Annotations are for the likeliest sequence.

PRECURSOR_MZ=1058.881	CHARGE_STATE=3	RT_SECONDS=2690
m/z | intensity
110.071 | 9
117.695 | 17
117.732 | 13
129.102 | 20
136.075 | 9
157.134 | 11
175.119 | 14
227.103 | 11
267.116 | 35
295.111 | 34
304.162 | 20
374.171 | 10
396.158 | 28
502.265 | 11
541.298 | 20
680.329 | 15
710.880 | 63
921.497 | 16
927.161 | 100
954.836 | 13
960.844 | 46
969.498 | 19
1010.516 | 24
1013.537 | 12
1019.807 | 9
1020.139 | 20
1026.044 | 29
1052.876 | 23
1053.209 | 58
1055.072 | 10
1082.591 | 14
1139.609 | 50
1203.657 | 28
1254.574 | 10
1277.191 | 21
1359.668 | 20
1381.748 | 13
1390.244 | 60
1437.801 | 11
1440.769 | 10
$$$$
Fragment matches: 136.075 [imm Y]; 175.119 [y1]; 227.103 [int(PE)]; 267.116 [a2]; 295.111 [b2]; 304.162 [y2]; 374.171 [int(PEF)]; 396.158 [b3]; 502.265 [int(PEFK)]; 710.880 [y12^2]; 927.161 [y24^3]; 960.844 [y25^3]; 969.498 [y17^2]; 1026.044 [y18^2]; 1052.876 [p-H2O^3]; 1053.209 [p-NH3^3]; 1082.591 [y19^2]; 1139.609 [y20^2]; 1203.657 [y21^2]; 1277.191 [y22^2]; 1390.244 [y24^2]; 1440.769 [y25^2]
Match: MYTPEFKNILTSTLDGLRAEGLYKEER
ID confidence: 90%
Modified residues: none
Chemical formula: C141H224N36O45S
Calculated mass: 3173.6067 Da
Backbone bonds with an ion: 11 of 26
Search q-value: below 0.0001
Observed mass: 3173.621 Da

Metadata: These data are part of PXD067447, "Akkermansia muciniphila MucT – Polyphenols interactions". This one is from Akkermansia muciniphila ATCC BAA-835. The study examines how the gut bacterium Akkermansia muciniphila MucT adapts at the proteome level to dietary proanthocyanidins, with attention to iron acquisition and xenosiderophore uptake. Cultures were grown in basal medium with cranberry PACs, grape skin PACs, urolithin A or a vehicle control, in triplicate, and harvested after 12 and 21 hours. Conditions of this sample: strain: MucT (ATCC BAA-835); material: cells; medium: basal medium; treatment: vehicle control; time: 21 h. Proteolysis: trypsin. Data were collected with HCD fragmentation on Orbitrap Exploris 480.